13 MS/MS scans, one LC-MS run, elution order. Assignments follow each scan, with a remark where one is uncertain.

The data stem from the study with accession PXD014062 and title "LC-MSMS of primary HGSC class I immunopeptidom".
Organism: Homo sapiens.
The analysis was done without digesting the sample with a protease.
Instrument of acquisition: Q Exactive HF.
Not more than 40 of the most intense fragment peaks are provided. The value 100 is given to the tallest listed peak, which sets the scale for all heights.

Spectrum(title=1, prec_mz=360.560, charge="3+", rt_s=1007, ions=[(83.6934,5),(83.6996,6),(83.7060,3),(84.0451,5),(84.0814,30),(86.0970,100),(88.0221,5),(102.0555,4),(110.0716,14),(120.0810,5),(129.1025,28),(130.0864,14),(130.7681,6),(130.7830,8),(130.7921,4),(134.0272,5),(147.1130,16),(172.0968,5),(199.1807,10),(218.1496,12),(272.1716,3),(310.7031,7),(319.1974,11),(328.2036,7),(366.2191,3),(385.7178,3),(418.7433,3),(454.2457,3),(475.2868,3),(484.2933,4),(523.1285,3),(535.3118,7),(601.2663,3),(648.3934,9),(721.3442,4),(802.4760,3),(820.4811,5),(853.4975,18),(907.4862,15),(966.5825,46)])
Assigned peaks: 147.1130 = y1 +K, 218.1496 = y2 +A, 319.1974 = y3 +T, 853.4975 = y7, 966.5825 = y8 +I, 648.3934 = b5, 129.1025 = y1-H2O, 130.0864 = y1-NH3, 418.7433 = y7-NH3^2, 475.2868 = y8-NH3^2, 199.1807 = a2, 535.3118 = int. IQRH, 84.0451 = immonium Q-NH3, 84.0814 = immonium K-NH3, 86.0970 = immonium L/I, 110.0716 = immonium H
What it could be: {"IIQRHLTAK": 0.98}
Theoretical neutral mass: 1078.6611 Da
Backbone bonds with an ion: 6 of 8
Protein's organism: Homo sapiens

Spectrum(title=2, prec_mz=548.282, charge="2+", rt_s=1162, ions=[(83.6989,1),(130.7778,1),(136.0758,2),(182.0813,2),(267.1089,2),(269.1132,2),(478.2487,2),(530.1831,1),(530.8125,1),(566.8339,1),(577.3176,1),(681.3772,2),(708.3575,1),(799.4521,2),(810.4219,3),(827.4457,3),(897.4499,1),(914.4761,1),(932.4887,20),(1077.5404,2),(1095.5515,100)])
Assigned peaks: no ion series assigned
What it could be: unassigned

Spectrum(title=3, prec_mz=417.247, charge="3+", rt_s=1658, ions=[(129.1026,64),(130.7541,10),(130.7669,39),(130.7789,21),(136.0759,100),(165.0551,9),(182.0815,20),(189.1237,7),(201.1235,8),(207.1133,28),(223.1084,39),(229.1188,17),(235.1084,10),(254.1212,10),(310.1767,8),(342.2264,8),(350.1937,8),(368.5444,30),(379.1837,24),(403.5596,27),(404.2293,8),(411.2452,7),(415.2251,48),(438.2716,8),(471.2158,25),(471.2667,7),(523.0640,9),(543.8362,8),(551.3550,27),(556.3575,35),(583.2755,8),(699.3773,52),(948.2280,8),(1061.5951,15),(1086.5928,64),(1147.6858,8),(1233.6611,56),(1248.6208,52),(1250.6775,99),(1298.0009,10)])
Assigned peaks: 182.0815 = y1 +Y, 310.1767 = y2 +K, 438.2716 = y3 +K, 551.3550 = y4 +I, 342.2264 = b3 +GRK, 471.2667 = b4 +E, 699.3773 = b6 +ID, 350.1937 = b6^2, 411.2452 = parent-H2O^3, 136.0759 = immonium Y
What it could be: {"GRKEIDIKKY": 0.98}
Theoretical neutral mass: 1248.7190 Da
Backbone bonds with an ion: 6 of 9
Protein's organism: Homo sapiens

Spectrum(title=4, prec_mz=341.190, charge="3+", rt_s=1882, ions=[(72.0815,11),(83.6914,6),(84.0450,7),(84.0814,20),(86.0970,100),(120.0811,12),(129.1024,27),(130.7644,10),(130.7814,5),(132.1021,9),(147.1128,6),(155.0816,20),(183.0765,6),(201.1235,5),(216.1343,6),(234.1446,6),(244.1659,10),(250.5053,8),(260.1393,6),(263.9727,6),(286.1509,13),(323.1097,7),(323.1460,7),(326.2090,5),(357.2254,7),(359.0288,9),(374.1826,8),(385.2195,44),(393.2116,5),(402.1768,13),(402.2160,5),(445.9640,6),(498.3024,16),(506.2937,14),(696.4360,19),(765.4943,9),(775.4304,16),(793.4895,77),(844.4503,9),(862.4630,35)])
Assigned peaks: no ion series assigned
What it could be: no confident match

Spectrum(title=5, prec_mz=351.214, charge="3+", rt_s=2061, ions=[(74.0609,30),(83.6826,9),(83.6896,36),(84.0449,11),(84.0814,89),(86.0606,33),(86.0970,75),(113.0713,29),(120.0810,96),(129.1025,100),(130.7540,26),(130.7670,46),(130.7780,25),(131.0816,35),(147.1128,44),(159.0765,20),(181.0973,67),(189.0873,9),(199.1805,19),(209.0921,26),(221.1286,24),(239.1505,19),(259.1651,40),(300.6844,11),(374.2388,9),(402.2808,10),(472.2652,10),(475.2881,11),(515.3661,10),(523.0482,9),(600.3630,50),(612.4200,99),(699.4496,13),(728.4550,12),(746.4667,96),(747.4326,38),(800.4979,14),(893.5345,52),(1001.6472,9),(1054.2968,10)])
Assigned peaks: no ion series assigned
What it could be: not identified

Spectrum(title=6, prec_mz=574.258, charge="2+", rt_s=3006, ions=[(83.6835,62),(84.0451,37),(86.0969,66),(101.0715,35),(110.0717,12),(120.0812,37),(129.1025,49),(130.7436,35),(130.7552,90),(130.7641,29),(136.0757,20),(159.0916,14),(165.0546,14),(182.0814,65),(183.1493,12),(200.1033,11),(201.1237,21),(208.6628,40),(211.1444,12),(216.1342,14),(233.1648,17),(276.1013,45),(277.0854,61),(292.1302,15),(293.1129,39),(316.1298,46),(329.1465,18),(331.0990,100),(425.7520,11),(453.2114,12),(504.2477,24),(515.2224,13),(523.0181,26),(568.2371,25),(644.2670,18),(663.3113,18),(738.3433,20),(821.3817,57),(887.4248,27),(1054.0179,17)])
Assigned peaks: no ion series assigned
What it could be: not identified

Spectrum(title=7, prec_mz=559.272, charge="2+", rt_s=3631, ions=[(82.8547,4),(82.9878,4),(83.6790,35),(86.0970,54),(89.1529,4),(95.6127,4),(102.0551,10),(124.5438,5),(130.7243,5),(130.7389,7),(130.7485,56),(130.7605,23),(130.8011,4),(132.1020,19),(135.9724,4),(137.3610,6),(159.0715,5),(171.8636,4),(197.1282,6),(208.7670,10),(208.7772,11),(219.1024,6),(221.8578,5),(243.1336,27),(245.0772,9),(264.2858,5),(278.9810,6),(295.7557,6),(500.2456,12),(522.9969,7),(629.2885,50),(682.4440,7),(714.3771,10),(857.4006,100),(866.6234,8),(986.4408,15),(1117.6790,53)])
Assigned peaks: 132.1020 = y1 +I, 500.2456 = b4, 629.2885 = b5 +E, 857.4006 = b7 +ID, 986.4408 = b8 +E, 243.1336 = y2-H2O, 245.0772 = int. DE, 86.0970 = immonium L/I, 102.0551 = immonium E
What it could be: {"REVDEIDEI": 0.90}
Theoretical neutral mass: 1116.5299 Da
Backbone bonds with an ion: 4 of 8
Protein's organism: Homo sapiens

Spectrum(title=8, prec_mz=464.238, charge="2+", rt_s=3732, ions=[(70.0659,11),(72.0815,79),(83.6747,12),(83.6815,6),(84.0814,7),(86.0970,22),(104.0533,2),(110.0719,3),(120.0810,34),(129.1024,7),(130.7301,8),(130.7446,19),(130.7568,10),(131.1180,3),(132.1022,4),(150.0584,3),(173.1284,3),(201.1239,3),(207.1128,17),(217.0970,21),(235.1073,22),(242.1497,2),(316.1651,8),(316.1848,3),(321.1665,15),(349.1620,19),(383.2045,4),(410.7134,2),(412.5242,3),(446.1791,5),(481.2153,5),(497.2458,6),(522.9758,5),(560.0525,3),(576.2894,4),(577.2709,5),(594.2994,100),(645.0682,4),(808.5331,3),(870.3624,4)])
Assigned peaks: 132.1022 = y1 +L, 383.2045 = y3 +HN, 497.2458 = y5 +GG, 594.2994 = y6 +P, 235.1073 = b2 +FS, 577.2709 = y6-NH3, 217.0970 = b2-H2O, 316.1651 = b3-H2O, 207.1128 = a2, 349.1620 = int. PGGH, 70.0659 = immonium P, 72.0815 = immonium V, 86.0970 = immonium L/I, 110.0719 = immonium H, 120.0810 = immonium F
What it could be: {"FSVPGGHNL": 0.95}
Theoretical neutral mass: 926.4610 Da
Backbone bonds with an ion: 5 of 8
Protein's organism: Homo sapiens

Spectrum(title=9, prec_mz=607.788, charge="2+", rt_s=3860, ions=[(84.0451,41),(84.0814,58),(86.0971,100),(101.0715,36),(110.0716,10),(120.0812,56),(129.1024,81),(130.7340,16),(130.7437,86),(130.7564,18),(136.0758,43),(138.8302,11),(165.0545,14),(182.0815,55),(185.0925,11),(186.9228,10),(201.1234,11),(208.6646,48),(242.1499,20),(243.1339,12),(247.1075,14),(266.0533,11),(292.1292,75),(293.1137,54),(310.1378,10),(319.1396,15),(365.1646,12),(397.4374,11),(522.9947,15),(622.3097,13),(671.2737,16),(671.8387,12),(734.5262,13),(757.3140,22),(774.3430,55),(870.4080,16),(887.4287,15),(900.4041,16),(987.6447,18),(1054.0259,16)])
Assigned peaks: no ion series assigned
What it could be: unidentified

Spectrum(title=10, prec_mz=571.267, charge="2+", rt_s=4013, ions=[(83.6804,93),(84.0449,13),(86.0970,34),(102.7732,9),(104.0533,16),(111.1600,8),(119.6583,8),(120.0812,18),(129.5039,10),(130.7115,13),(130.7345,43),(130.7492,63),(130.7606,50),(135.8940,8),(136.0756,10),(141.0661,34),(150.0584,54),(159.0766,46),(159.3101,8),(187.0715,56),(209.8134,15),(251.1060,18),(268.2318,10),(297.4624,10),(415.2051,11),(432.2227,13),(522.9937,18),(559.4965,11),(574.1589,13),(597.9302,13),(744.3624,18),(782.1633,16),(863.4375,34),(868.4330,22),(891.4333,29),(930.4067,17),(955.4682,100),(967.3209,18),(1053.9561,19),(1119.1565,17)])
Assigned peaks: 150.0584 = y1 +M, 251.1060 = y2 +T, 868.4330 = y7, 955.4682 = y8 +S, 187.0715 = b2 +GE, 744.3624 = b7, 891.4333 = b8 +F, 159.0766 = a2, 863.4375 = a8, 84.0449 = immonium E-H2O, 86.0970 = immonium L/I, 104.0533 = immonium M, 120.0812 = immonium F
What it could be: {"GESSLRNFTM": 0.90}
Theoretical neutral mass: 1140.5234 Da
Backbone bonds with an ion: 5 of 9
Protein's organism: Homo sapiens

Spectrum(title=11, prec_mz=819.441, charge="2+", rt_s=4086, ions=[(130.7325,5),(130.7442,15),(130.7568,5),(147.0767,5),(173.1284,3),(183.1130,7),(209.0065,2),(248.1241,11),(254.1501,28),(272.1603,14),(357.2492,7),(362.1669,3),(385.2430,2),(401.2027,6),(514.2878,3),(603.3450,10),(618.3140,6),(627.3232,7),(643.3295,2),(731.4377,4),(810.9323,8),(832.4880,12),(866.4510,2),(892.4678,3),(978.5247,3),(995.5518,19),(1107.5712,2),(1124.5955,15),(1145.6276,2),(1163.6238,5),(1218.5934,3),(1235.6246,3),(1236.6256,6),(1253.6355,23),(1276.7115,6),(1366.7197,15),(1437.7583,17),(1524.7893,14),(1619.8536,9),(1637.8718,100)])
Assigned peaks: no ion series assigned
What it could be: no reliable match

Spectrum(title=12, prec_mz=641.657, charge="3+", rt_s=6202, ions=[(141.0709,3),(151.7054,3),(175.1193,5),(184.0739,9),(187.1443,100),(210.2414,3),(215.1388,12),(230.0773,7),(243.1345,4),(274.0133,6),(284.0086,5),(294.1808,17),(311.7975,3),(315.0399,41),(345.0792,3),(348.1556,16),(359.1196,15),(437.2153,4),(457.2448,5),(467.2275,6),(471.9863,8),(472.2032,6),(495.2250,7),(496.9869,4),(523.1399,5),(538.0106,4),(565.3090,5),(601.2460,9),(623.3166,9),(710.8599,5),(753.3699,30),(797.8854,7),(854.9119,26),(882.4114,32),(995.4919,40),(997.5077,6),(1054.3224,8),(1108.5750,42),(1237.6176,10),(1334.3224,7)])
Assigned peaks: 175.1193 = y1 +R, 437.2153 = y3 +FD, 565.3090 = y4 +K, 753.3699 = y6 +GM, 882.4114 = y7 +E, 995.4919 = y8 +I, 1108.5750 = y9 +I, 1237.6176 = y10 +E, 797.8854 = y13^2 +DEL, 854.9119 = y14^2 +N, 215.1388 = b2 +TL, 187.1443 = a2, 230.0773 = int. ND, 243.1345 = int. EL, 359.1196 = int. NDE, 472.2032 = int. LNDE
What it could be: {"TLNDELEIIEGMKFDR": 0.99}
Theoretical neutral mass: 1921.9455 Da
Backbone bonds with an ion: 10 of 15
Protein's organism: Homo sapiens

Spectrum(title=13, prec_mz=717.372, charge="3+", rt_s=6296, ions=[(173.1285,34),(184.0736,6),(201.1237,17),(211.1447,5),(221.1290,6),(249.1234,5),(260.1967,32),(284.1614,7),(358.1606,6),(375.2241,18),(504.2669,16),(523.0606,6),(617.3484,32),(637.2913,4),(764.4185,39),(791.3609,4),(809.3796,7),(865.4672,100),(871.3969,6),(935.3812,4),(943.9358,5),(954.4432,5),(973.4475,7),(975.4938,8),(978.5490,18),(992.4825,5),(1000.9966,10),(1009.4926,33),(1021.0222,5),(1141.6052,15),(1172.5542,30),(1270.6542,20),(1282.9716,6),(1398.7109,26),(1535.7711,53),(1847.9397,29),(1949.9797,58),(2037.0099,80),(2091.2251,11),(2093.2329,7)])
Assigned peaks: 260.1967 = y2 +LK, 375.2241 = y3 +D, 504.2669 = y4 +E, 617.3484 = y5 +L, 764.4185 = y6 +F, 865.4672 = y7 +T, 978.5490 = y8 +I, 1141.6052 = y9 +Y, 1270.6542 = y10 +E, 1398.7109 = y11 +Q, 1535.7711 = y12 +H, 1949.9797 = y16, 975.4938 = y16^2, 2037.0099 = y17 +S, 201.1237 = b2 +LS, 1009.4926 = b9, 1172.5542 = b10 +Y, 284.1614 = b3-H2O, 173.1285 = a2, 221.1290 = int. TF-CO, 249.1234 = int. TF, 358.1606 = int. LED
What it could be: {"LSTALEHQEYITFLEDLK": 0.99}
Theoretical neutral mass: 2149.0943 Da
Backbone bonds with an ion: 13 of 17
Protein's organism: Homo sapiens